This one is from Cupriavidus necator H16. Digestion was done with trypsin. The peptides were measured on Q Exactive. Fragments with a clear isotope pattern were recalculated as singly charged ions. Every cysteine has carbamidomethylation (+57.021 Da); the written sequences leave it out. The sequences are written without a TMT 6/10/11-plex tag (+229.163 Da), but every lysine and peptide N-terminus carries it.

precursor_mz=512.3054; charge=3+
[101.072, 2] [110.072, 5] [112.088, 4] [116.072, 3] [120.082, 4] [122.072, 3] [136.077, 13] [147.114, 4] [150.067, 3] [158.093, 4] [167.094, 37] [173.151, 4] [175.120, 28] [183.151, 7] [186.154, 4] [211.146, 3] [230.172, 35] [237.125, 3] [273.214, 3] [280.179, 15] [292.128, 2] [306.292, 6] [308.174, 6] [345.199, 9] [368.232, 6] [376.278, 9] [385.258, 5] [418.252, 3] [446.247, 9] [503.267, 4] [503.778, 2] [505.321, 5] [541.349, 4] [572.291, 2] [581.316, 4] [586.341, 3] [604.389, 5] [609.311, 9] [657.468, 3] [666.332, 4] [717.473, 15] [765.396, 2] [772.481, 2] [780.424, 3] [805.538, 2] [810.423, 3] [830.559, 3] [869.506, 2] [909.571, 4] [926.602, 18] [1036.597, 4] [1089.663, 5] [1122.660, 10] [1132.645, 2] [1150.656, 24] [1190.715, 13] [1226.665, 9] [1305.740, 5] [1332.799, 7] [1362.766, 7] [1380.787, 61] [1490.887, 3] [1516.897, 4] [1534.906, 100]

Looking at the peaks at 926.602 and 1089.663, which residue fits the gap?
The peaks are 163.061 apart, matching tyrosine (Y) with residue mass 163.063.

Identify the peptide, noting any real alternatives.
DTYPSKPIR
Chance of being right: 99%

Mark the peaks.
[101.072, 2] [unknown] [110.072, 5] [unknown] [112.088, 4] [immonium R-NH3] [116.072, 3] [unknown] [120.082, 4] [unknown] [122.072, 3] [unknown] [136.077, 13] [immonium Y] [147.114, 4] [unknown] [150.067, 3] [unknown] [158.093, 4] [y1-NH3] [167.094, 37] [unknown] [173.151, 4] [unknown] [175.120, 28] [y1] [183.151, 7] [unknown] [186.154, 4] [unknown] [211.146, 3] [unknown] [230.172, 35] [whole tag] [237.125, 3] [unknown] [273.214, 3] [unknown] [280.179, 15] [unknown] [292.128, 2] [unknown] [306.292, 6] [unknown] [308.174, 6] [unknown] [345.199, 9] [b1] [368.232, 6] [y3-NH3] [376.278, 9] [unknown] [385.258, 5] [y3] [418.252, 3] [a2] [446.247, 9] [b2] [503.267, 4] [unknown] [503.778, 2] [unknown] [505.321, 5] [unknown] [541.349, 4] [unknown] [572.291, 2] [unknown] [581.316, 4] [a3] [586.341, 3] [unknown] [604.389, 5] [unknown] [609.311, 9] [b3] [657.468, 3] [unknown] [666.332, 4] [unknown] [717.473, 15] [unknown] [765.396, 2] [unknown] [772.481, 2] [unknown] [780.424, 3] [unknown] [805.538, 2] [unknown] [810.423, 3] [unknown] [830.559, 3] [unknown] [869.506, 2] [unknown] [909.571, 4] [y6-NH3] [926.602, 18] [y6] [1036.597, 4] [unknown] [1089.663, 5] [y7] [1122.660, 10] [a6] [1132.645, 2] [b6-H2O] [1150.656, 24] [b6] [1190.715, 13] [y8] [1226.665, 9] [unknown] [1305.740, 5] [unknown] [1332.799, 7] [unknown] [1362.766, 7] [unknown] [1380.787, 61] [unknown] [1490.887, 3] [unknown] [1516.897, 4] [unknown] [1534.906, 100] [precursor]

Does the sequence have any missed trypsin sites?
None were missed.

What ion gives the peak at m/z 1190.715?
Identity of m/z 1190.715: y8 - the last 8 residues (TYPSKPIR), charge 1+.

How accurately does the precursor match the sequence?
With a calculated m/z of 512.3046, the error comes to +1.5 ppm.